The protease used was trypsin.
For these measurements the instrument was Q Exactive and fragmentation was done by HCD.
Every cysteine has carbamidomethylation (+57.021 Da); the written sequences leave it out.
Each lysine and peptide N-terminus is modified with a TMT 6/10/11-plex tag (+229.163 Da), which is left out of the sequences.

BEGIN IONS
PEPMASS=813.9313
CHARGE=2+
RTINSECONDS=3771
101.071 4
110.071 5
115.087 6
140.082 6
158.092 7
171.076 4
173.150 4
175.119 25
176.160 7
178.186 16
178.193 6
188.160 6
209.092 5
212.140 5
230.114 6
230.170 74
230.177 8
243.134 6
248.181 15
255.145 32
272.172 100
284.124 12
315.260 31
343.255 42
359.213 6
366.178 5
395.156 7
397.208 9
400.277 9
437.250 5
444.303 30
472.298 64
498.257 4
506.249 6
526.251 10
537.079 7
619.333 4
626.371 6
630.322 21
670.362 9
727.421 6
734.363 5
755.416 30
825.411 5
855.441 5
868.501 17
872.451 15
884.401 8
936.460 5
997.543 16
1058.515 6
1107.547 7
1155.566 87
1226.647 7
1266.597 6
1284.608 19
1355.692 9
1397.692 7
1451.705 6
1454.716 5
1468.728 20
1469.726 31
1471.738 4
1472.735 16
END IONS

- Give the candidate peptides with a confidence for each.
  1. LEPGELETQEPR - 99%

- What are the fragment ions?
  Q immonium = 101.071 | y(1)-NH3 = 158.092 | y(1) = 175.119 | internal TQ = 230.114 | cleaved tag = 230.170 | internal EL = 243.134 | y(2)-NH3 = 255.145 | y(2) = 272.172 | internal EPG = 284.124 | a(1) = 315.260 | b(1) = 343.255 | internal PGEL = 397.208 | a(2) = 444.303 | b(2) = 472.298 | internal PGELE = 526.251 | b(4) = 626.371 | y(5) = 630.322 | a(5) = 727.421 | b(5) = 755.416 | b(6) = 868.501 | y(7) = 872.451 | b(7) = 997.543 | y(9) = 1058.515 | y(10) = 1155.566 | b(9) = 1226.647 | y(11)-H2O = 1266.597 | y(11) = 1284.608 | b(10) = 1355.692

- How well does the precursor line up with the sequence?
  Calc. m/z 813.9305, error +1.0 ppm.